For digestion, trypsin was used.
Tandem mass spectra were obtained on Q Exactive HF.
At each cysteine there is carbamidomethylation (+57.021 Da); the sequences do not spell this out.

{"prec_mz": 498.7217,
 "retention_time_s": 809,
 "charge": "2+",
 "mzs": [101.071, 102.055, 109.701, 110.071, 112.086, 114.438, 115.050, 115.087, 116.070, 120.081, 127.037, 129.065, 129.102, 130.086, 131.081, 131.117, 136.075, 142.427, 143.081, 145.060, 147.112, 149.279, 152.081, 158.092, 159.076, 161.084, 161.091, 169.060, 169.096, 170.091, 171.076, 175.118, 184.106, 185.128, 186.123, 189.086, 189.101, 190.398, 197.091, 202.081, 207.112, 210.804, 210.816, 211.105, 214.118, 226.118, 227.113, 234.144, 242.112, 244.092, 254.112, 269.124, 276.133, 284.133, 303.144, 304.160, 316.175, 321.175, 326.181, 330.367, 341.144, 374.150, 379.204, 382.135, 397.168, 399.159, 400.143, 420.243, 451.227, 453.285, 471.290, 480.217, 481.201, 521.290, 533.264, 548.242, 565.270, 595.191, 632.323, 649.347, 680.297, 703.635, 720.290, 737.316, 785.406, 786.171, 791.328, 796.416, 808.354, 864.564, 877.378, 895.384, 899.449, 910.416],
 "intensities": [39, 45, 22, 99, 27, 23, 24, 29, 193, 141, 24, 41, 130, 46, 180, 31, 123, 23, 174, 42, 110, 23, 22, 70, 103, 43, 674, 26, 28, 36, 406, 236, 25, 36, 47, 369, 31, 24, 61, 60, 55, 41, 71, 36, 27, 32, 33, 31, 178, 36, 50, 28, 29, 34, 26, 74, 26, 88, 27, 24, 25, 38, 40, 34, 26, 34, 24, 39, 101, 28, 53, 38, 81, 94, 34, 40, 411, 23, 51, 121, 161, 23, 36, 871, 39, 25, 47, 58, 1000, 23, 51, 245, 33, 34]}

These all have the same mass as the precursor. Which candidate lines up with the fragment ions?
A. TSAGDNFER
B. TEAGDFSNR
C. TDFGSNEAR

A. The b and y ions that match come to 9 for A, 2 for B and 2 for C.

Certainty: near certain, 99%
Assigned peaks: y1 = 175.118, y2 = 304.160, y3 = 451.227, y4 = 565.270, y5 = 680.297, y6 = 737.316, y7 = 808.354, y8 = 895.384, b2 = 189.086, y1-NH3 = 158.092, y4-NH3 = 548.242, y6-NH3 = 720.290, y7-NH3 = 791.328, y8-H2O = 877.378, b2-H2O = 171.076, b3-H2O = 242.112, a2 = 161.091, int. AG-CO = 101.071, int. AG = 129.065, int. SA-CO = 131.081, int. SA = 159.076, int. AGD = 244.092, imm E = 102.055, imm R-NH3 = 112.086, imm F = 120.081
Probable co-eluting peptide: GGSFQTVSSK [z=2] - b2 = 115.050, y1 = 147.112, b3 = 202.081, y2 = 234.144, y3 = 321.175, y4 = 420.243, y5 = 521.290, y6 = 649.347, y7 = 796.416